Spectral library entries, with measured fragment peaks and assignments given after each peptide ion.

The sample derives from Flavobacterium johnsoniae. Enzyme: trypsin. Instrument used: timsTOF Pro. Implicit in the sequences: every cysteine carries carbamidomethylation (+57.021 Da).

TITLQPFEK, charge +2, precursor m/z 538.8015
• 862.466  100 y7
• 520.279  82 y4
• 631.308  30 y5-NH3
• 505.815  22
• 571.380  21
• 701.424  19
• 1058.602  18
• 759.416  14
• 362.243  12
• 648.345  12 y5
• 802.479  10
• 834.489  10
• 359.172  8
• 683.404  8
• 850.435  8
• 529.789  7 prec-H2O^2+
• 441.254  6
• 647.338  6
• 331.666  6
• 517.967  6
• 630.318  6 y5-H2O
• 801.493  6
• 316.188  5 b3
• 630.336  5
• 761.419  5 y6
• 700.421  5
• 828.427  5
• 600.344  5
• 562.356  5
• 359.181  5
• 502.263  5 y4-H2O
• 810.465  5
• 863.515  5
• 249.156  4
• 383.262  4
• 480.803  4
• 276.152  4 y2
• 262.133  4
• 534.245  4
• 654.327  4
Certainty: 99%

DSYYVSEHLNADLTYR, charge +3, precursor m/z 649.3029
• 1417.703  100 y12
• 1580.775  65 y13
• 1743.838  51 y14
• 790.891  33 y13^2+
• 348.117  19 b3-H2O
• 552.315  15 y4
• 700.848  14 y12-NH3^2+
• 511.184  13 b4-H2O
• 659.826  13 y11^2+
• 872.909  12
• 853.424  11
• 529.190  10 b4
• 620.291  10
• 552.790  10
• 786.048  10
• 628.257  9 b5
• 712.014  9
• 643.633  8 prec-NH3^3+
• 920.443  7
• 794.720  7
• 728.016  7
• 664.807  7
• 616.802  7
• 774.366  7
• 673.265  7
• 852.422  7 y7
• 500.186  6
• 715.339  6
• 694.846  6
• 455.209  6
• 601.264  6
• 635.528  6
• 551.787  6 y9^2+
• 651.806  6
• 667.328  6
• 451.221  5
• 743.323  5
• 748.365  5
• 616.283  5
• 441.230  5
Certainty: 99%

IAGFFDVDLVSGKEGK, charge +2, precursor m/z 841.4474
• 1681.874  100 prec
• 605.327  38 y6
• 932.507  22 y9
• 1497.764  21 y14
• 704.392  18 y7
• 1146.595  16 y11
• 1293.669  15 y12
• 729.386  12
• 333.174  10 y3
• 518.296  10 y5
• 389.220  8 b4
• 492.274  7
• 1040.012  6
• 651.320  6 b6
• 817.469  6 y8
• 784.420  6
• 276.131  6
• 863.421  6
• 1070.625  6
• 396.213  6
• 1147.617  6
• 1500.769  6
• 352.163  5 GFF internal
• 361.218  5
• 833.441  5
• 490.231  5
• 1031.573  5 y10
• 695.301  5
• 749.371  5 y14^2+
• 464.268  5
• 372.220  5
• 776.368  5
• 1028.548  5
• 423.197  5
• 538.224  5
• 1057.776  4
• 637.301  4
• 497.212  4
• 638.313  4
• 758.406  4
Certainty: 99%